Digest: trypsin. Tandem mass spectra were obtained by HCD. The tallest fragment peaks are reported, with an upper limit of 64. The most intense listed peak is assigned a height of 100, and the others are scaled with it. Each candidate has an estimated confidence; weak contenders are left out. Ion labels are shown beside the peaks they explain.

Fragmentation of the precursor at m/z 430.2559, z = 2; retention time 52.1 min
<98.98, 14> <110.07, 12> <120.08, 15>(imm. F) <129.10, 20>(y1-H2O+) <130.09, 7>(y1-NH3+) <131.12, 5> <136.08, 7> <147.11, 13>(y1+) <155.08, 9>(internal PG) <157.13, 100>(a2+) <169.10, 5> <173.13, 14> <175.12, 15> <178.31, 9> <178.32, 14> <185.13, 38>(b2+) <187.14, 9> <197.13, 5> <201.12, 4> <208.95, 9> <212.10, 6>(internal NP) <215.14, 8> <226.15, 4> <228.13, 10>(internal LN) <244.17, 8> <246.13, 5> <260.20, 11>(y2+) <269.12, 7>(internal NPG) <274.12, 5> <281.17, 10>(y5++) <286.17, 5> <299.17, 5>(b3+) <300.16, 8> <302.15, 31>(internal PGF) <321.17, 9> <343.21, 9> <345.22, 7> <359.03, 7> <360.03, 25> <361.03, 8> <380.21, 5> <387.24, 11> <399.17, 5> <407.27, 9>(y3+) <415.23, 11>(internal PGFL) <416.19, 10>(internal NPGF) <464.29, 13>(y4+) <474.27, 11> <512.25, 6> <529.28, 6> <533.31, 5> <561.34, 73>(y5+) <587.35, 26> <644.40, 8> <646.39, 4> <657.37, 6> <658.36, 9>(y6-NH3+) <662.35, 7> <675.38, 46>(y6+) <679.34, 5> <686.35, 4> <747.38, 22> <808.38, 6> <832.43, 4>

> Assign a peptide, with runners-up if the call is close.
ALNPGFLK
Probability correct: 99%
Also possible: nothing close

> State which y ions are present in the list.
y1, y2, y3, y4, y5 and y6.